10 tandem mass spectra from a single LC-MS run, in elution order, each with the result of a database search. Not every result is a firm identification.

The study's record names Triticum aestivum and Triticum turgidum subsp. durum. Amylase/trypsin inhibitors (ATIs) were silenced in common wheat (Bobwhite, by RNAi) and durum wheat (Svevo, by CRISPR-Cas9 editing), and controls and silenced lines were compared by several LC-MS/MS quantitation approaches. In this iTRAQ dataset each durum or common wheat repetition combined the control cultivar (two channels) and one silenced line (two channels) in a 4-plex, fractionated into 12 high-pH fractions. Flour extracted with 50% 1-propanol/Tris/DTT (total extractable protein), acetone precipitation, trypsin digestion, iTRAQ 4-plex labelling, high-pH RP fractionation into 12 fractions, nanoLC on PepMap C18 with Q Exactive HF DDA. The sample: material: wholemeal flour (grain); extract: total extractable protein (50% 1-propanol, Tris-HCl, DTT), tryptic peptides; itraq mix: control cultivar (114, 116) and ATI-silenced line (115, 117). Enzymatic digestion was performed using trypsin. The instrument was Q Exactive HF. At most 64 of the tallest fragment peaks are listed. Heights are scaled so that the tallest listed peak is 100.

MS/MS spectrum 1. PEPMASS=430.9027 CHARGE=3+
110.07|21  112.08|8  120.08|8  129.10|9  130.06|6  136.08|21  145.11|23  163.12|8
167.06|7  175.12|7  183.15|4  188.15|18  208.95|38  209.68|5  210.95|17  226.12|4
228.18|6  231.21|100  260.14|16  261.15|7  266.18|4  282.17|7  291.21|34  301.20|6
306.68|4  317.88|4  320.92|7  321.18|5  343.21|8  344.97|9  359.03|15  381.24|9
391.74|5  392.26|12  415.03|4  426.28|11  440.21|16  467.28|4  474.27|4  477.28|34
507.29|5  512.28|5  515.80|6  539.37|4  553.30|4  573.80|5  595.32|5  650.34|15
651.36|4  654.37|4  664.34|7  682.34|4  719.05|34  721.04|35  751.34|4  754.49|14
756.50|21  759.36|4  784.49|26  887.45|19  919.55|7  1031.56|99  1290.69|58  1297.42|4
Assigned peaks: 291.21 -> y1, 440.21 -> y2, 553.30 -> y3, 650.34 -> y4, 1031.56 -> y7, 260.14 -> b1, 321.18 -> b4++, 1290.69 -> precursor, 145.11 -> intact tag
Candidate: (+144.10)-DPQRPIC(+45.99)K(+144.10)
Certainty: favoured, 65%

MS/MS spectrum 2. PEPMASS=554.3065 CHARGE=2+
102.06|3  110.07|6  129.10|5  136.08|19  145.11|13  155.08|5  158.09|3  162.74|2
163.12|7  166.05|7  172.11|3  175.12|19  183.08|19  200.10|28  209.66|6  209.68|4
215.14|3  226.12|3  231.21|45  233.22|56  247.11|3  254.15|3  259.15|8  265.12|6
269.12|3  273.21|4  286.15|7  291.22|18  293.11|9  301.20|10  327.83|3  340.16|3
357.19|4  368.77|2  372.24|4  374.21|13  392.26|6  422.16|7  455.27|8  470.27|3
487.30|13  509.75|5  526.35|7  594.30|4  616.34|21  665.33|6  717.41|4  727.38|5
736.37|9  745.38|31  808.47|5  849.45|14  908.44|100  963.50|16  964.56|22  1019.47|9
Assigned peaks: 175.12 -> y1, 594.30 -> y5, 665.33 -> y6, 736.37 -> y7, 849.45 -> y8, 259.15 -> b1, 372.24 -> b2, 158.09 -> y1-NH3, 286.15 -> y2-NH3, 136.08 -> imm(Y), 145.11 -> intact tag
Candidate: (+144.10)-NLAAAGYQR
Certainty: favoured, 80%

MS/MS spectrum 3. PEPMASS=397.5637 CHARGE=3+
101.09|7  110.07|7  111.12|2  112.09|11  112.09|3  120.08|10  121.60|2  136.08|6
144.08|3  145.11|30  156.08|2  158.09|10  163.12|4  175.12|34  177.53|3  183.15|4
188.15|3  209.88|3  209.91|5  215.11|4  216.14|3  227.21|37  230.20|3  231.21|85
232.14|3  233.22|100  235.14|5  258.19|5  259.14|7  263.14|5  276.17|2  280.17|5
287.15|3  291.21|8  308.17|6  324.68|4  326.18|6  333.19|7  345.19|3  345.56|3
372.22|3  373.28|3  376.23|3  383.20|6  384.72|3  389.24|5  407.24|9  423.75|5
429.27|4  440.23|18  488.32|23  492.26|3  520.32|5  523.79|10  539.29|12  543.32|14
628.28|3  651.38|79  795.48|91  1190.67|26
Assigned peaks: 175.12 -> y1, 232.14 -> y2, 333.19 -> y3, 543.32 -> y5, 423.75 -> y7++, 216.14 -> b1, 345.19 -> b2, 492.26 -> b3, 324.68 -> b4++, 158.09 -> y1-NH3, 215.11 -> y2-NH3, 188.15 -> a1, 1190.67 -> precursor, 112.09 -> imm(R-NH3), 120.08 -> imm(F), 145.11 -> intact tag
Candidate: (+144.10)-AEFRPITGR
Certainty: probable, 90%
Error: +0.3 ppm

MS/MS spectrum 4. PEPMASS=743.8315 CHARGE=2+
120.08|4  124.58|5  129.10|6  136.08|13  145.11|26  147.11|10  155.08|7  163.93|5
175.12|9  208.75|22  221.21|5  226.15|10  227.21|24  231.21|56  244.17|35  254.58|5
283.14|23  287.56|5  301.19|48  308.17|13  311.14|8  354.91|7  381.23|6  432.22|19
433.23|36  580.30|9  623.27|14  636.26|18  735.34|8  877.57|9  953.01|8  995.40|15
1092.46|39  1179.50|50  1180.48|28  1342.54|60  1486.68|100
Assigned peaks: 175.12 -> y1, 636.26 -> y5, 995.40 -> y9, 1092.46 -> y10, 1179.50 -> y11, 308.17 -> b1, 136.08 -> imm(Y), 145.11 -> intact tag
Candidate: (+144.10)-YSPSGNTPQSC(+45.99)R
Certainty: probable, 85%
Error: +1.5 ppm

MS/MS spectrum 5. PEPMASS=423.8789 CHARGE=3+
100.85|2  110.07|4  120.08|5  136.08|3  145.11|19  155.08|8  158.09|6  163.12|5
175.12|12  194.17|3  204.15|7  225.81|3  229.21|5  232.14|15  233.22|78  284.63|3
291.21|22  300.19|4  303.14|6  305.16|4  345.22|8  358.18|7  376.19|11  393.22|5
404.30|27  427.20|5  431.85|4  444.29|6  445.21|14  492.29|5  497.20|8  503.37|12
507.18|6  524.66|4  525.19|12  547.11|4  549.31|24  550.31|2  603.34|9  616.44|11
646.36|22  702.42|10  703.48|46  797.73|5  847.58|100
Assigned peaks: 175.12 -> y1, 393.22 -> y3, 492.29 -> y4, 549.31 -> y5, 646.36 -> y6, 232.14 -> b1, 376.19 -> b3, 525.19 -> b4, 158.09 -> y1-NH3, 305.16 -> y2-NH3, 358.18 -> b3-H2O, 507.18 -> b4-H2O, 204.15 -> a1, 497.20 -> a4, 120.08 -> imm(F), 145.11 -> intact tag
Candidate: (+144.10)-SGSC(+45.99)VPGVAFR
Certainty: secure, 99%
Error: +1.7 ppm

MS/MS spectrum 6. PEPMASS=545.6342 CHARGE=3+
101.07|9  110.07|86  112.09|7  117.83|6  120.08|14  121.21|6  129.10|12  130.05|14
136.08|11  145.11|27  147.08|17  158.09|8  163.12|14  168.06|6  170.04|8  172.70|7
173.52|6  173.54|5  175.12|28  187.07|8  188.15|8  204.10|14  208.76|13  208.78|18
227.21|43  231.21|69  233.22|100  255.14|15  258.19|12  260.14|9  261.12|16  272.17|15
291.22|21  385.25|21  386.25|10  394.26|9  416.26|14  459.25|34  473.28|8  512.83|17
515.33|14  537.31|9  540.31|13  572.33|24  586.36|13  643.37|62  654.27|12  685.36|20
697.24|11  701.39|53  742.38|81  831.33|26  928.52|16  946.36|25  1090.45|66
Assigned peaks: 175.12 -> y1, 272.17 -> y2, 385.25 -> y3, 685.36 -> y7, 742.38 -> y8, 459.25 -> b3, 572.33 -> b4, 643.37 -> b5, 158.09 -> y1-NH3, 255.14 -> y2-NH3, 110.07 -> imm(H), 112.09 -> imm(R-NH3), 145.11 -> intact tag
Candidate: (+144.10)-GWAIALHGGAGDIPR
Certainty: secure, 98%
Error: -0.2 ppm

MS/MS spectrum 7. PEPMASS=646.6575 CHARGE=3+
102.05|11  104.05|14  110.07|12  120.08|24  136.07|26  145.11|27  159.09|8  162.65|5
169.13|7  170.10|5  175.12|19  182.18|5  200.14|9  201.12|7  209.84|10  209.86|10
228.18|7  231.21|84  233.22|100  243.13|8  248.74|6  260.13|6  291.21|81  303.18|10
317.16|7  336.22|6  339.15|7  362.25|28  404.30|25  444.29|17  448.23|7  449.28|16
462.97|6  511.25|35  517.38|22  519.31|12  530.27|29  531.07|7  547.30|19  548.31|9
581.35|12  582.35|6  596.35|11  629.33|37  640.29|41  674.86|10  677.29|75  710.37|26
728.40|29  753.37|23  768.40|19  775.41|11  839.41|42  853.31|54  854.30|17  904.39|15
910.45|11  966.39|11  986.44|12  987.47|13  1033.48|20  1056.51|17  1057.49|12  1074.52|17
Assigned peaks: 291.21 -> y1, 362.25 -> y2, 449.28 -> y3, 596.35 -> y4, 768.40 -> y6, 448.23 -> b3, 547.30 -> b4, 710.37 -> b5, 839.41 -> b6, 775.41 -> b6-CH4SO, 519.31 -> a4, 102.05 -> imm(E), 104.05 -> imm(M), 120.08 -> imm(F), 136.07 -> imm(Y), 145.11 -> intact tag
Candidate: (+144.10)-M(+15.99)VGVYELSMGDFSAK(+144.10)
Certainty: secure, 98%
Error: -0.6 ppm
Likely interfering peptide: (+144.10)-DGVNVVSGDSLIEC(+45.99)AK(+144.10) (3+, m/z 647.33): 317.16 -> b2, 511.25 -> y3, 530.27 -> b4, 629.33 -> b5, 640.29 -> y4, 728.40 -> b6, 753.37 -> y5, 1074.52 -> b10

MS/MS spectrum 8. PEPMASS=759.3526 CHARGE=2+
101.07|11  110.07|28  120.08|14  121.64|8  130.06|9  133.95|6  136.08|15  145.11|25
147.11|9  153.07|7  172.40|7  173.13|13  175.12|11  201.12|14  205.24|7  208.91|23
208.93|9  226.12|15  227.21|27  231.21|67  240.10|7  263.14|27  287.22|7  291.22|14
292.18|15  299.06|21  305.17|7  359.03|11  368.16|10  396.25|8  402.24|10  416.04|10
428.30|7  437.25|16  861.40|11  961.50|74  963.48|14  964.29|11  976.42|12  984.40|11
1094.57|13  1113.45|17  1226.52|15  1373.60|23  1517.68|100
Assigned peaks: 175.12 -> y1, 402.24 -> y3, 984.40 -> y8, 1113.45 -> y9, 1226.52 -> y10, 292.18 -> b1, 101.07 -> imm(Q), 120.08 -> imm(F), 145.11 -> intact tag
Candidate: (+144.10)-FLENFC(+45.99)GDQVR
Certainty: favoured, 80%

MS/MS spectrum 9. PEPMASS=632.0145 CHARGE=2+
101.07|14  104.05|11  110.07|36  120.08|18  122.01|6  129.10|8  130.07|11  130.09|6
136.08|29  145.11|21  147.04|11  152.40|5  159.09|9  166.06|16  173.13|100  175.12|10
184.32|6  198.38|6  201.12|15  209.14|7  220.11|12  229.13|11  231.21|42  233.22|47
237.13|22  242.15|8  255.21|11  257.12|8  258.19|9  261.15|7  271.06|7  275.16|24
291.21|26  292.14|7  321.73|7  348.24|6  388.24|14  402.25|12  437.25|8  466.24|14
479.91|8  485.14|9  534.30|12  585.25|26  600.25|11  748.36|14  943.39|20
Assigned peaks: none
Candidate: unidentified

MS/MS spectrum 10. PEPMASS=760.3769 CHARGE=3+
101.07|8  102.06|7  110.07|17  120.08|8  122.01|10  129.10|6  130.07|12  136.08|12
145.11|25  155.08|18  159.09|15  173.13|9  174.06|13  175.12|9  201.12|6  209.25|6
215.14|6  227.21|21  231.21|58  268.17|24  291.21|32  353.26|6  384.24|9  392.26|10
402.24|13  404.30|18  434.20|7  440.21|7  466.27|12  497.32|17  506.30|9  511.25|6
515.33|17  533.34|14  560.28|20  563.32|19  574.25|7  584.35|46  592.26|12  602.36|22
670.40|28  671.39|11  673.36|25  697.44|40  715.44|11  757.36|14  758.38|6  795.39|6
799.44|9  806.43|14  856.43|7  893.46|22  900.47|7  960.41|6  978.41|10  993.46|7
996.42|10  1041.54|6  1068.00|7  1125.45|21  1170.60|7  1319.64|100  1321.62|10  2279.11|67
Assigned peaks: 291.21 -> y1, 404.30 -> y2, 533.34 -> y3, 670.40 -> y4, 799.44 -> y5, 1170.60 -> y8, 560.28 -> b5, 673.36 -> b6, 996.42 -> b9, 515.33 -> y3-H2O, 978.41 -> b9-H2O, 2279.11 -> precursor, 102.06 -> imm(E), 110.07 -> imm(H), 145.11 -> intact tag
Candidate: (+144.10)-AESAGLC(+45.99)SSLEELEHEIK(+144.10)
Certainty: secure, 99%
Error: +1.1 ppm